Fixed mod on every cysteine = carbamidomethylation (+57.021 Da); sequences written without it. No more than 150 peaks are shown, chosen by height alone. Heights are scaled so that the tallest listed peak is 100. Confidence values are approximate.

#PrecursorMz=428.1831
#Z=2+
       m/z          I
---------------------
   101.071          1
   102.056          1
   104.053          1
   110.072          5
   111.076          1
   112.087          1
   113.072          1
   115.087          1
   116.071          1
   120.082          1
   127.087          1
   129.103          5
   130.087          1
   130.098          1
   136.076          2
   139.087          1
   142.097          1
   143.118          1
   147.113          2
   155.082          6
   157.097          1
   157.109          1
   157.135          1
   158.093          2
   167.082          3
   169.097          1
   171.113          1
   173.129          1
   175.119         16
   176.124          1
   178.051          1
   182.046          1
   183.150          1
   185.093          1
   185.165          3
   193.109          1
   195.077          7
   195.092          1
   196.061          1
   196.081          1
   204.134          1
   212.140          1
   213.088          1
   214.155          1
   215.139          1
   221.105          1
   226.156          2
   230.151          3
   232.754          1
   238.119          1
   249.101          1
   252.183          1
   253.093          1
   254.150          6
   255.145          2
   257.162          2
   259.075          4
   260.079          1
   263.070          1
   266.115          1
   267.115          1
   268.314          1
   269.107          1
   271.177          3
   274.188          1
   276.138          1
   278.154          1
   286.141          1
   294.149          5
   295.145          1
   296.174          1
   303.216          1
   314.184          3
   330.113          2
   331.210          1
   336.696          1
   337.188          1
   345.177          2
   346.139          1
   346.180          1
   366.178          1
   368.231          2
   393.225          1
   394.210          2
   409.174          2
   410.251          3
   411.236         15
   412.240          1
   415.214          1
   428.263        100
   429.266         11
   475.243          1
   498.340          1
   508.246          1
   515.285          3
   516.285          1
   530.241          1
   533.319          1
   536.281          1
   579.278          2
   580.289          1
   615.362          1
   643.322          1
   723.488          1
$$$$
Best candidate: EM[Oxidation]AVDM[Oxidation]K (prob. 0.90)
Mods: oxidation on M2 and oxidation on M6
Formula: C33H58N8O14S2
Calculated monoisotopic mass: 854.3514 Da
Cleavages seen: 5 of 6
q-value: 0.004
From protein: Woronin body major protein (hex-1, P87252)
Residues: 163-169
Protein's organism: Neurospora crassa
Residues the ladder does not order: E1-M2
Annotated peaks:
ion	m/z
a(1)	102.056
Imm-M	104.053
y(1)-H2O	129.103
y(1)-NH3	130.087
y(1)	147.113
b(2)-CH4SO	213.088
y(2)-CH4SO	230.151
b(2)-H2O	259.075
b(2)-H2O M+1	260.079
y(2)-H2O	276.138
y(2)	294.149
b(3)-H2O	330.113
y(3)-CH4SO	345.177
y(3)-CH4SO M+1	346.180
y(3)	409.174
y(4)	508.246
y(5)-CH4SO	515.285
y(5)-CH4SO M+1	516.285
y(5)	579.278

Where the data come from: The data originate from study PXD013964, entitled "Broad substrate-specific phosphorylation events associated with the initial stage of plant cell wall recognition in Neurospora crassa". Source species: Neurospora crassa. Sample conditions: strain: FGSC 2489; genotype: wild type; medium: Vogel's salts, pre-grown on 2% sucrose; treatment: D-xylose; dose: 2 mM; time: 2 minute. Cleaved with trypsin. MS used: Q Exactive.